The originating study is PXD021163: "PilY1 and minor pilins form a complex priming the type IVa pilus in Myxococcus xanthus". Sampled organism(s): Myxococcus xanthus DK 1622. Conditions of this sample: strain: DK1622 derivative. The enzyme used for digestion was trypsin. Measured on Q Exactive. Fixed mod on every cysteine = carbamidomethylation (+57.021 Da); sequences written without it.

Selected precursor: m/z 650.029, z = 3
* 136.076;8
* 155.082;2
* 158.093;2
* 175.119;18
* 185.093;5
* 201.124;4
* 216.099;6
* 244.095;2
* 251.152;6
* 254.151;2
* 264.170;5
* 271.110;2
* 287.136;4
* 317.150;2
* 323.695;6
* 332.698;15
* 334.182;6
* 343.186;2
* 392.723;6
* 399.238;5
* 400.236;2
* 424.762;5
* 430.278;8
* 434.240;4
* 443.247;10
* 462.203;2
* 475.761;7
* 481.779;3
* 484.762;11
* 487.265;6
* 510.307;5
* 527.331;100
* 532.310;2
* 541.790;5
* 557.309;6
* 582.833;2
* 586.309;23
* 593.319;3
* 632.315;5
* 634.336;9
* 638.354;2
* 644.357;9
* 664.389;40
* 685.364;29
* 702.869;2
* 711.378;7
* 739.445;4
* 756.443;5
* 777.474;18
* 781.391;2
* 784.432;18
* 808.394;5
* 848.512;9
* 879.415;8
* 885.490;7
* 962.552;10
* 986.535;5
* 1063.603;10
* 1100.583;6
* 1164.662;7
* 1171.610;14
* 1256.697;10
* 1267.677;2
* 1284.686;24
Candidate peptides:
#1 RLEGTQVTTNALHPGVVR	0.99
Modifications: none
Elemental formula: C83H142N28O26
Calculated mass: 1947.0650 Da
Share of listed intensity explained: 88%
Bonds covered: 12 of 17
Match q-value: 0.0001
Protein: Oxidoreductase, short chain dehydrogenase/reductase family (MXAN_0865, Q1DDZ7)
Taxon: Myxococcus xanthus
Stretches of unproven order: R1-E3, G4-T5, G15-V17
Fragment annotation: 155.082 -> int PG, 158.093 -> y(1)-NH3, 175.119 -> y(1), 201.124 -> int VT, 216.099 -> int TN, 251.152 -> int LH, 254.151 -> int PGV, 264.170 -> y(5) 2+, 287.136 -> int GTQ, 332.698 -> y(6) 2+, 334.182 -> b(6)-H2O 2+, 343.186 -> b(6) 2+, 392.723 -> b(7) 2+, 399.238 -> b(3), 424.762 -> y(8) 2+, 430.278 -> y(4), 434.240 -> b(8)-H2O 2+, 443.247 -> b(8) 2+, 481.779 -> y(9) 2+, 484.762 -> b(9)-H2O 2+, 510.307 -> y(5)-NH3, 527.331 -> y(5), 532.310 -> y(10) 2+, 541.790 -> b(10)-H2O 2+, 557.309 -> b(5), 582.833 -> y(11) 2+, 586.309 -> b(11) 2+, 634.336 -> b(12)-NH3 2+, 644.357 -> prec-NH3 3+, 664.389 -> y(6), 685.364 -> b(6), 702.869 -> b(13)-NH3 2+, 711.378 -> b(13) 2+, 756.443 -> a(7), 777.474 -> y(7), 784.432 -> b(7), 848.512 -> y(8), 885.490 -> b(8), 962.552 -> y(9), 986.535 -> b(9), 1063.603 -> y(10), 1100.583 -> b(10), 1164.662 -> y(11), 1171.610 -> b(11), 1256.697 -> a(12), 1267.677 -> b(12)-NH3, 1284.686 -> b(12)